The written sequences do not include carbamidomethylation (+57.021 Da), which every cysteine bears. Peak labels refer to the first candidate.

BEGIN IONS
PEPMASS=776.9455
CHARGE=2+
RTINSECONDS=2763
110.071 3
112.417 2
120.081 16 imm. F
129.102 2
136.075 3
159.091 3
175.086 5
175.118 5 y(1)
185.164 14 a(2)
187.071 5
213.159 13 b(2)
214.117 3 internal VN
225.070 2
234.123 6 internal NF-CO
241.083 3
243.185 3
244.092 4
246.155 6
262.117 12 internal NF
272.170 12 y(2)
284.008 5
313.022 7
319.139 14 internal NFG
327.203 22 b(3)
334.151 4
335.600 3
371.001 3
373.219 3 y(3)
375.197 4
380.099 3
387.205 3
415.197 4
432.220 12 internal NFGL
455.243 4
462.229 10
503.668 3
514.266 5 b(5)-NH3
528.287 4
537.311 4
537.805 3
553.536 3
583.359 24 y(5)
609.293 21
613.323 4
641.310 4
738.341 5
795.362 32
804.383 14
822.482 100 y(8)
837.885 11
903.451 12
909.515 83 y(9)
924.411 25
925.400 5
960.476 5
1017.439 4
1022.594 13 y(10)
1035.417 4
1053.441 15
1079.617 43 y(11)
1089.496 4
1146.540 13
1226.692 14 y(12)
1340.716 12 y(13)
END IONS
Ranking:
* LVNFGLSPAAPLTPR	99%
PTMs: none
Precursor mass error: -0.6 ppm
Cleavages seen: 10 of 14
Protein match: Zinc transporter ZIP5 (SLC39A5, Q6ZMH5)
Residues: 165-179
Measured neutral mass: 1551.876 Da
Order taken from the database: L1-V2, P8-A10, P11-L12

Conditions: This sample is of Homo sapiens origin. Ion dissociation was performed by HCD.